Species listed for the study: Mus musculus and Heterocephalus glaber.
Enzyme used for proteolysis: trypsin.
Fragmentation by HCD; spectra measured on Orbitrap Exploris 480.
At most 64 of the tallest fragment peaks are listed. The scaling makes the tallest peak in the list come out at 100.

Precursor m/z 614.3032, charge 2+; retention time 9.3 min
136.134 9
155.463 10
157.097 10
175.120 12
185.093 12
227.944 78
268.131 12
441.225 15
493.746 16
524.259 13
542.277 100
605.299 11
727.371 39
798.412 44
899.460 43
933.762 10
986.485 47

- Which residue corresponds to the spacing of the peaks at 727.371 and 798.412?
  Gap of 71.041 observed, consistent with residue mass 71.037 for alanine (A).

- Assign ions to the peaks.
  175.120 → y1+
727.371 → y6+
798.412 → y7+
899.460 → y8+
986.485 → y9+
493.746 → y9++
542.277 → y10++
441.225 → y8-H2O++
605.299 → precursor-H2O++
157.097 → internal-SP-CO
185.093 → internal-SP

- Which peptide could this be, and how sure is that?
  GSPSTASSSYKR
ID confidence: 0.99

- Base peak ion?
  m/z 542.277 is labelled y10++, which refers to the last 10 residues (PSTASSSYKR), charge 2+.

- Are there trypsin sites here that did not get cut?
  1; cleavage was missed after K11.

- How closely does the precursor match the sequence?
  The m/z calculates to 614.3018, so the error is +2.2 ppm.